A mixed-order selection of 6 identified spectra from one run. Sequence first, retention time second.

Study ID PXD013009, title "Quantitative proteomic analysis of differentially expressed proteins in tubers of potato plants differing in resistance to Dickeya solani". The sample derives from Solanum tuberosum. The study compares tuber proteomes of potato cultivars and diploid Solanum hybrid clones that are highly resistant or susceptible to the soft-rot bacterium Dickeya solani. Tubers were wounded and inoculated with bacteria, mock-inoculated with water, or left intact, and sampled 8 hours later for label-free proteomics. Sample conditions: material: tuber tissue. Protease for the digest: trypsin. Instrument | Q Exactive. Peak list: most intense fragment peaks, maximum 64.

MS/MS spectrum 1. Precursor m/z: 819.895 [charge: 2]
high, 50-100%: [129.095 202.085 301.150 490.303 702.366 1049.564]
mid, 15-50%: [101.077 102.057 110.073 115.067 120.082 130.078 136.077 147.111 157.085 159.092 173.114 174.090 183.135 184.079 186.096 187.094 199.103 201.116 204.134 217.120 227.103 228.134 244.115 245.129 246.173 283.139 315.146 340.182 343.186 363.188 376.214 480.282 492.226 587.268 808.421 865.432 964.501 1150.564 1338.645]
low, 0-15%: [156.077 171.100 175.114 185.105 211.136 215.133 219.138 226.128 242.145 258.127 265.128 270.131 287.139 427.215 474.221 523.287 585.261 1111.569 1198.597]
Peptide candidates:
  NSVSTGEVYPLESEK: 0.99
Peak identities:
Imm-E	102.057
Imm-Y	136.077
y1	147.111
a2	174.090
b2	202.085
b3-18	283.139
b3	301.150
y3	363.188
y4-18	474.221
y4	492.226
y6	702.366
y7	865.432
y8	964.501
y10	1150.564
y12	1338.645
RT (min): 56.3

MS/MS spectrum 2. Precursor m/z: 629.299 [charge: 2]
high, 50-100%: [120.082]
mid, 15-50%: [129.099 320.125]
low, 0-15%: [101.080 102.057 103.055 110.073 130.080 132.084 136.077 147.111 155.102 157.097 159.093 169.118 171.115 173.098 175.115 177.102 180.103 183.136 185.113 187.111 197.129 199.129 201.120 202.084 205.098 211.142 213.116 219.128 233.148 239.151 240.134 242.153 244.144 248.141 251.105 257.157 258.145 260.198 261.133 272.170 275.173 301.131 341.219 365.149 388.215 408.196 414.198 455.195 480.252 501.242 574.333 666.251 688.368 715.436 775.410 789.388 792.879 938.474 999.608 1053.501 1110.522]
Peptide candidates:
  FGDYSNWLQK: 0.99
Peak identities:
Imm-F	120.082
Imm-Y	136.077
y1	147.111
Imm-W	159.093
a2	177.102
internal SN	202.084
b2	205.098
internal YS	251.105
y2-17	258.145
y2	275.173
internal NW	301.131
b3	320.125
internal YSN	365.149
y6^2	388.215
internal SNWL	501.242
y4	574.333
b6-18	666.251
y5	688.368
y6	775.410
y7	938.474
y8	1053.501
y9	1110.522
RT (min): 79.8

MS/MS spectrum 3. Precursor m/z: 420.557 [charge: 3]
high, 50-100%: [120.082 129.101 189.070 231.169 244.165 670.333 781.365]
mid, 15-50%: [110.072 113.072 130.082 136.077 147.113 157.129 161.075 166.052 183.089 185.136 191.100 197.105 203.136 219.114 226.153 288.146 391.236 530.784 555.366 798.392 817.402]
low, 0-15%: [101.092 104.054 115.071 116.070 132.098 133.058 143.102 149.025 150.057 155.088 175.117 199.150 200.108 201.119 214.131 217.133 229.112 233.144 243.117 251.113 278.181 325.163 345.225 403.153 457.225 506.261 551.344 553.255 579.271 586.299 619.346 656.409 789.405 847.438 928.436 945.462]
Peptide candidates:
  AQGRPMIDFPK: 0.99
Peak identities:
Imm-M	104.054
Imm-F	120.082
y1-18	129.101
y1	147.113
y2-18	226.153
y2	244.165
y3	391.236
y4	506.261
y9^2	530.784
y10-17^2	586.299
y5	619.346
y7	847.438
RT (min): 56.1

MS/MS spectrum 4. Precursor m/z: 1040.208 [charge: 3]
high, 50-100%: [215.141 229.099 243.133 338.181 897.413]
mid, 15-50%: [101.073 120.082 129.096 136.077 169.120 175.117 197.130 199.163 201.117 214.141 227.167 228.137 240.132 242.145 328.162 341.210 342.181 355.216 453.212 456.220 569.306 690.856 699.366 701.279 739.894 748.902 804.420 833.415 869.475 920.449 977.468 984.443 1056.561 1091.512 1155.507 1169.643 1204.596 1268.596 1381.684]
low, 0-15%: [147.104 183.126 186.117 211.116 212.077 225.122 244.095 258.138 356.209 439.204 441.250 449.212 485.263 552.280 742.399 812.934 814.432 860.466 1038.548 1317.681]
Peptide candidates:
  EIIEKENSLINNVQILLNGSPVTM(+15.99)DYR: 0.99
Peak identities:
Imm-Q	101.073
Imm-Y	136.077
y1	175.117
internal PV	197.130
a2	215.141
b2-18	225.122
b2	243.133
internal EN	244.095
internal NNV	328.162
y2	338.181
y7^2	449.212
y3	453.212
internal NNVQ	456.220
b4	485.263
b12-17^2	690.856
b12^2	699.366
b13-18^2	739.894
b6	742.399
b13^2	748.902
b14-17^2	804.420
b14^2	812.934
y7-64	833.415
b15-18^2	860.466
b15^2	869.475
y7	897.413
y8-64	920.449
y9-64	977.468
y8	984.443
b9-18	1038.548
b9	1056.561
y10-64	1091.512
y10	1155.507
b10	1169.643
y11-64	1204.596
y11	1268.596
y23^2	1317.681
y12	1381.684
RT (min): 125.1

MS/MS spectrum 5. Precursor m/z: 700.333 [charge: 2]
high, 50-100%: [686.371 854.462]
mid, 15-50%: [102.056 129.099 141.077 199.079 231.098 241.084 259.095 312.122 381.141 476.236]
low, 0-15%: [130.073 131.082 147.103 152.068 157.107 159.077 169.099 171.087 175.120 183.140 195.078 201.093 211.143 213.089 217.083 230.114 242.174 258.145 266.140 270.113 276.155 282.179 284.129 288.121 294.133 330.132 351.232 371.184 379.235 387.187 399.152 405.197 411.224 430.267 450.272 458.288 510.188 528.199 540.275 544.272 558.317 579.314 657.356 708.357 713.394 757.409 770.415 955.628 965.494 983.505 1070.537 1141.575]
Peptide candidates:
  EEASEPAPIAEEK: 0.99
Peak identities:
a1	102.056
internal AS-28	131.082
internal AS	159.077
internal PA	169.099
internal PI	211.143
internal SE	217.083
a2	231.098
b2-18	241.084
y2-18	258.145
b2	259.095
y2	276.155
internal API	282.179
internal EAS	288.121
b3-18	312.122
b3	330.132
internal PAPI	379.235
y3-18	387.187
b4-18	399.152
y3	405.197
internal PIAE	411.224
internal PAPIA	450.272
y4	476.236
b5-18	528.199
internal PAPIAE	579.314
y6	686.371
y7	757.409
y8	854.462
y9-18	965.494
y9	983.505
y10	1070.537
y11	1141.575
RT (min): 32.8

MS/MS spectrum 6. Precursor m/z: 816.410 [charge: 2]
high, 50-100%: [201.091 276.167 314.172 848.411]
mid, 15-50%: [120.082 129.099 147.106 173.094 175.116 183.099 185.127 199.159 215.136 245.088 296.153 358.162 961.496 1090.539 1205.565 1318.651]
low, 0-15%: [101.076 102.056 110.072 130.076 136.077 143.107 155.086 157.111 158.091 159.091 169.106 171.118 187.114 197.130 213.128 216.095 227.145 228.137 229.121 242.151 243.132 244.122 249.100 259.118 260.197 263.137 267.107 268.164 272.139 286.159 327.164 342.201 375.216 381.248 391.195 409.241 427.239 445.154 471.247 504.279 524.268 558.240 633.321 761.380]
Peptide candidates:
  EALIDELSQELDTR: 0.99
Peak identities:
a1	102.056
y1-17	158.091
a2	173.094
y1	175.116
internal AL	185.127
internal ID	229.121
internal EL	243.132
y2	276.167
b3	314.172
internal LID	342.201
internal IDE	358.162
y3	391.195
b4-18	409.241
internal LIDE	471.247
y4	504.279
b5-18	524.268
y5	633.321
y6	761.380
y7	848.411
y8	961.496
y9	1090.539
y10	1205.565
y11	1318.651
RT (min): 115.4